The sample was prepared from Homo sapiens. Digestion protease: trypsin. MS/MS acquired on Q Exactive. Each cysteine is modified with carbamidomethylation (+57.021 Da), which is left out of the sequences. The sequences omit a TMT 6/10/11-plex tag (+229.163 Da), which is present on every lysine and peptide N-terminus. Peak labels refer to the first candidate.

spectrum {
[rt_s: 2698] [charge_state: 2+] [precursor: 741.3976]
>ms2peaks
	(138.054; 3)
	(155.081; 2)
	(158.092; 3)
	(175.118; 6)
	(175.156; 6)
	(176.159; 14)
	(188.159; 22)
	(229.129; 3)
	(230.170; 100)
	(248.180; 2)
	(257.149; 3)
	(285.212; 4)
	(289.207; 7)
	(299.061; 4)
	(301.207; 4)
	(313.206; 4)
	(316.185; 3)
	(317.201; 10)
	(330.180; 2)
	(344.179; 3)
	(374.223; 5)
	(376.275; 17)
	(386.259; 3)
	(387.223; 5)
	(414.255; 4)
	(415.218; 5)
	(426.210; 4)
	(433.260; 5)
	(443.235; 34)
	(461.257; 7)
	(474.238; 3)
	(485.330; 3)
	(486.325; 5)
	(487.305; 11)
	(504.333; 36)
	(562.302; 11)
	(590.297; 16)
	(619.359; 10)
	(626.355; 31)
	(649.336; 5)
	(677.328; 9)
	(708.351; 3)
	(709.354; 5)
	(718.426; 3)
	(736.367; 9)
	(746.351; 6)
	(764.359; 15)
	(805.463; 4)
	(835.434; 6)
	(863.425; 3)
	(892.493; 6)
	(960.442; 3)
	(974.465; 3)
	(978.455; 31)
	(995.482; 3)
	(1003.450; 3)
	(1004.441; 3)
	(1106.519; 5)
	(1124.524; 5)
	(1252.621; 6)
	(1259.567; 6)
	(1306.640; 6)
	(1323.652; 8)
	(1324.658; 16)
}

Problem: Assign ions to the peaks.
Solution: y1 +K 376.28, y2 +Q 504.33, y3 +D 619.36, y4 +V 718.43, y5 +S 805.46, y6 +S 892.49, b1 +S 317.20, b2 +G 374.22, b3 +S 461.26, b4 +E 590.30, b5 +S 677.33, b6 +S 764.36, b7 +V 863.43, b8 +D 978.46, b9 +Q 1106.52, y2-H2O 486.33, y2-NH3 487.31, b6-H2O 746.35, b8-H2O 960.44, a1 289.21, a3 433.26, a4 562.30, a5 649.34, a6 736.37, a7 835.43, tag ion 230.17

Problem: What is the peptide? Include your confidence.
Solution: SGSESSVDQK
Match probability: 0.99
Other possibilities: -

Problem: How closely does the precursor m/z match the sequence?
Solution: The theoretical value, m/z 741.3960, yields a relative error of +2.1 ppm.

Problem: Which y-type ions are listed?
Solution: y1, y2, y3, y4, y5 and y6.